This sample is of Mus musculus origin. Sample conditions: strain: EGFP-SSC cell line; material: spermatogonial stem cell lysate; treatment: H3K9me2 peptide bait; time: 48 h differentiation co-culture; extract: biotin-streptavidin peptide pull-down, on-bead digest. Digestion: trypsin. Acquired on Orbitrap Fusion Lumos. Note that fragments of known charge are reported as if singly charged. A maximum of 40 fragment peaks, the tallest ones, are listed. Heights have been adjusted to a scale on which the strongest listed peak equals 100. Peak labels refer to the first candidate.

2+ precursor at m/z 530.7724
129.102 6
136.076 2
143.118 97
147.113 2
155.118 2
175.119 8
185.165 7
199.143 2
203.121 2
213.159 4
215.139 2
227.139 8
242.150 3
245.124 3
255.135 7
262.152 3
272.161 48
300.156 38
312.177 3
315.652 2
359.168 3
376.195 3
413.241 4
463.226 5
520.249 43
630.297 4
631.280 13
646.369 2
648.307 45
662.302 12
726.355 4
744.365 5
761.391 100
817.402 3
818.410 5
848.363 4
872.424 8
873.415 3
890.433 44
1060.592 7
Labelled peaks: 175.12 is y1, 262.15 is y2, 376.20 is y3, 463.23 is y4, 520.25 is y5, 648.31 is y6, 761.39 is y7, 890.43 is y8, 300.16 is b2, 413.24 is b3, 245.12 is y2-NH3, 359.17 is y3-NH3, 630.30 is y6-H2O, 631.28 is y6-NH3, 315.65 is y6-H2O(2+), 744.37 is y7-NH3, 872.42 is y8-H2O, 873.42 is y8-NH3, 143.12 is a1, 272.16 is a2, 242.15 is int(LQ)
Best hit: [+57.0215]-LELQGSNSR
Confidence: 85%
Precursor mass error: -0.6 ppm
Bonds covered: 8 of 8
Precursor neutral mass: 1059.530 Da
Residues whose order the peaks leave open: none